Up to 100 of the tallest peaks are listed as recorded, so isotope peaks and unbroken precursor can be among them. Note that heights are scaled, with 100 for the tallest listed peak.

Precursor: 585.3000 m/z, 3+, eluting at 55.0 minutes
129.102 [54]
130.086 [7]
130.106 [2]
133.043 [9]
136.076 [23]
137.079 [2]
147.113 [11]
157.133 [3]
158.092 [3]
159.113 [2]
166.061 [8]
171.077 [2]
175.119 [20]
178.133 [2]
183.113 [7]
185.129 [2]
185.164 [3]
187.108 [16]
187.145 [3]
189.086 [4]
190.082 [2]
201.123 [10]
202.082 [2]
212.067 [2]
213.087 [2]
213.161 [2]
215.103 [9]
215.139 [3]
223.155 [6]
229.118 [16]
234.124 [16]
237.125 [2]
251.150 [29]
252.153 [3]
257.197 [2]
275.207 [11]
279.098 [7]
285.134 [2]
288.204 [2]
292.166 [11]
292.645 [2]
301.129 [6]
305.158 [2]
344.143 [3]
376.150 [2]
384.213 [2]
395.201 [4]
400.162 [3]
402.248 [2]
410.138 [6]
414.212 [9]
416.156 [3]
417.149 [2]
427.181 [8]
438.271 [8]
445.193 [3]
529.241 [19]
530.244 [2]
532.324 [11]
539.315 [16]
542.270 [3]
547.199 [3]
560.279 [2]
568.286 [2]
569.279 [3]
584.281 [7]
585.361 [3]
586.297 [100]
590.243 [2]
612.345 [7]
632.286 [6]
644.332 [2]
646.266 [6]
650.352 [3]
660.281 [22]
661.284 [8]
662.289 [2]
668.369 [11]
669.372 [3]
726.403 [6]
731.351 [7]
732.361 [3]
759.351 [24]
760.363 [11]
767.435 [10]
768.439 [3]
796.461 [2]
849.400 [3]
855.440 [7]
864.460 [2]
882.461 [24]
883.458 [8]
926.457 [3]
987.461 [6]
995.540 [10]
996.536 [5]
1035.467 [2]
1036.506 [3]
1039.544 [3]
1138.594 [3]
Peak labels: y1-18 = 129.102; y1-17 = 130.086; y1-18+i = 130.106; Imm-Y = 136.076; Imm-Y+i = 137.079; y1 = 147.113; internal VI-28 = 185.164; internal DV-28 = 187.108; internal ID-28 = 201.123; internal VI = 213.161; internal DV = 215.103; a2 = 223.155; internal ID = 229.118; b2 = 251.150; b2+i = 252.153; y2-18 = 257.197; y2 = 275.207; internal YD = 279.098; internal YK = 292.166; internal HY = 301.129; internal DVE = 344.143; internal YDM = 410.138; b3 = 414.212; internal HYD = 416.156; y3 = 438.271; internal DVET = 445.193; b4 = 529.241; b4+i = 530.244; y4 = 539.315; internal HYDM = 547.199; a5 = 632.286; y5-18 = 650.352; b5 = 660.281; b5+i = 661.284; b5+2i = 662.289; a6 = 731.351; a6+i = 732.361; b6 = 759.351; y6 = 767.435; y6+i = 768.439; y7 = 882.461; y7+i = 883.458; b8 = 987.461; y8 = 995.540; y8+i = 996.536
Best candidate: LHYDMVIDVETYKK (0.99)
Mods: none
Formula: C80H124N18O24S
Explained intensity: 57%
Bonds covered: 11 of 13
Measured neutral mass: 1752.878 Da
Order taken from the database: L1-H2, V9-E10

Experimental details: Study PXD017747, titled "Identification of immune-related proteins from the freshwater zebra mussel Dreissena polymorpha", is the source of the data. Origin (species): Dreissena polymorpha. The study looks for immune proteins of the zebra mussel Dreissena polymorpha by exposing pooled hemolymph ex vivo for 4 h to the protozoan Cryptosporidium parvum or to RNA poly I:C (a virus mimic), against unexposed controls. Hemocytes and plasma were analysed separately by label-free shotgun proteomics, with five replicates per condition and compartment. Protein digestion was performed with trypsin. Instrument: Q Exactive HF.